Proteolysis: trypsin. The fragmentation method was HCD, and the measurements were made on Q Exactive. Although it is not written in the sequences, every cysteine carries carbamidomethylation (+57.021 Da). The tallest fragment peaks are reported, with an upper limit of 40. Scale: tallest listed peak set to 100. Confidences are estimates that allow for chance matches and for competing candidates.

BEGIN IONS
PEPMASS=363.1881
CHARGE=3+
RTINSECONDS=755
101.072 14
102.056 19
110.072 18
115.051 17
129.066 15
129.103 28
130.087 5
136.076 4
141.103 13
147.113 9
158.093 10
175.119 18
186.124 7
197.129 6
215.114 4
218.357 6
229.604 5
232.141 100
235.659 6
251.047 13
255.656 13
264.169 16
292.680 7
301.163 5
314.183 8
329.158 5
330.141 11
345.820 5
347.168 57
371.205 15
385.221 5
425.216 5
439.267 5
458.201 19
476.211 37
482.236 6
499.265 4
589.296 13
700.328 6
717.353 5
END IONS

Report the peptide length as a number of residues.
Residue count: 9.

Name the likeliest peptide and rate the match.
1) AGK(+114.04)QLEDGR | 99%

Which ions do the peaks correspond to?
[(175.119, "y(1)"), (232.141, "y(2)"), (347.168, "y(3)"), (476.211, "y(4)"), (589.296, "y(5)"), (717.353, "y(6)"), (129.066, "b(2)"), (371.205, "b(3)"), (499.265, "b(4)"), (158.093, "y(1)-17"), (215.114, "y(2)-17"), (329.158, "y(3)-18"), (330.141, "y(3)-17"), (458.201, "y(4)-18"), (229.604, "y(4)-18^2+"), (700.328, "y(6)-17"), (482.236, "b(4)-17"), (101.072, "a(2)"), (102.056, "Imm-E")]

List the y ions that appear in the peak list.
y1, y2, y3, y4, y5 and y6.

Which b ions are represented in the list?
b2, b3 and b4.

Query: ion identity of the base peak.
m/z 232.141 is due to y(2), that is, the last 2 residues (GR), charge 1+.